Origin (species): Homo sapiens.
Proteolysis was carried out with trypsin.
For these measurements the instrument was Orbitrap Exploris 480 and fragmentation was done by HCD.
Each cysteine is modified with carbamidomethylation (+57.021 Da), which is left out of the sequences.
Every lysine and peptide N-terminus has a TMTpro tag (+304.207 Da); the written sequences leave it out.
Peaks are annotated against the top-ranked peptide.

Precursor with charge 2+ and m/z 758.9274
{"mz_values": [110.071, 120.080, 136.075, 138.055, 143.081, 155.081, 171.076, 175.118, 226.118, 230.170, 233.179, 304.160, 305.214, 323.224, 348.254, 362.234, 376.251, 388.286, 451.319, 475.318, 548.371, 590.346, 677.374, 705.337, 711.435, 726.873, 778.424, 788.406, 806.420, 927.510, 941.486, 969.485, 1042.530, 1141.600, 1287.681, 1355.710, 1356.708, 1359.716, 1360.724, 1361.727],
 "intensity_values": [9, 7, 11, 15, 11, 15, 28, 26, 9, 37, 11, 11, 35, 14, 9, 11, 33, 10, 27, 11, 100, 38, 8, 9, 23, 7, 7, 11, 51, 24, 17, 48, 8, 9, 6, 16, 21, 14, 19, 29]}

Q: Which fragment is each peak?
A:
ion	m/z
y1+ +K	451.319
y2+ +P	548.371
y3+ +Y	711.435
y5+ +SE	927.510
y6+ +D	1042.530
y7+ +V	1141.600
b1+ +A	376.251
b2+ +V	475.318
b3+ +D	590.346
b4+ +S	677.374
b5+ +E	806.420
b6+ +Y	969.485
b5-H2O+	788.406
a1+	348.254
a5+	778.424
a6+	941.486
imm. Y	136.075
cleaved tag	305.214

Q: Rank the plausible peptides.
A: AVDSEYPK
Estimated confidence: 0.99

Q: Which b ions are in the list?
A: b1, b2, b3, b4, b5 and b6.

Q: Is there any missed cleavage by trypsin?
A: Zero.

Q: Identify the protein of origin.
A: Matrix metalloproteinase-14 (MMP14, P50281), residues 444 to 451.